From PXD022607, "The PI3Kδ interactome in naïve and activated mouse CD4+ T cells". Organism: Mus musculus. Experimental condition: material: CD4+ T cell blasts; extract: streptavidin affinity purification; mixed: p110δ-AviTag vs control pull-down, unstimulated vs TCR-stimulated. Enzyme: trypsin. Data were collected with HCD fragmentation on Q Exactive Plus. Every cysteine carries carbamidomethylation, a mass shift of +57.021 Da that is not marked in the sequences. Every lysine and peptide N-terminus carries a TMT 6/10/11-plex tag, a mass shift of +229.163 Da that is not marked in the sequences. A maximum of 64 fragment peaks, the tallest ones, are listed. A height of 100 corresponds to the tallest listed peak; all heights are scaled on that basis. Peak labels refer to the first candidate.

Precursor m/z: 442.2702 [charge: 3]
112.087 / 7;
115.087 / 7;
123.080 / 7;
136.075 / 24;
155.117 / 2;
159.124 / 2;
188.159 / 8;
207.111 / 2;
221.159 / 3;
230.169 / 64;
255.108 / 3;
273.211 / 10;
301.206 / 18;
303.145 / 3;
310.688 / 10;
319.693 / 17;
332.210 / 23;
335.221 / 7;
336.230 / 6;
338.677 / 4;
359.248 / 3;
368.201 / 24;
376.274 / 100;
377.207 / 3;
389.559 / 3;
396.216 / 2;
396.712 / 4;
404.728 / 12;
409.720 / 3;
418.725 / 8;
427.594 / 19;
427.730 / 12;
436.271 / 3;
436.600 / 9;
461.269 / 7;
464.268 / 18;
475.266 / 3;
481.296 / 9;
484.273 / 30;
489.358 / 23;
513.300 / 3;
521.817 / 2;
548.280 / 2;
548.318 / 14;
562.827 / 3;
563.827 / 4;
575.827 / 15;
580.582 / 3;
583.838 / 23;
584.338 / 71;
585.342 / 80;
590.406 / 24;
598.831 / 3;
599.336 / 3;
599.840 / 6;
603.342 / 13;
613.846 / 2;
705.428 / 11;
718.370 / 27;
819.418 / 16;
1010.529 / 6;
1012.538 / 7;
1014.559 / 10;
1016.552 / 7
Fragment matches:
  376.274 y1 +K
  489.358 y2 +I
  590.406 y3 +T
  705.428 y4 +D
  301.206 b1 +A
  464.268 b2 +Y
  310.688 b3++ +R
  368.201 b4++ +D
  418.725 b5++ +T
  475.266 b6++ +I
  359.248 y1-NH3
  603.342 b3-NH3
  718.370 b4-NH3
  819.418 b5-NH3
  409.720 b5-H2O++
  273.211 a1
  112.087 Imm-R-NH3
  136.075 Imm-Y
  230.169 tag ion
Best candidate: AYRDTIK
Probability correct: 99%
Not ruled out: none found
Molecular formula: C54[13C]8H103N13[15N]2O16 | Calculated monoisotopic mass: 1323.7916 Da | Matched intensity: 46% | Bonds covered: 6 of 6 | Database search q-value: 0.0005 | Source protein: Protein SHQ1 homolog (Shq1, Q7TMX5) | Location: 345-351 | Order taken from the database: none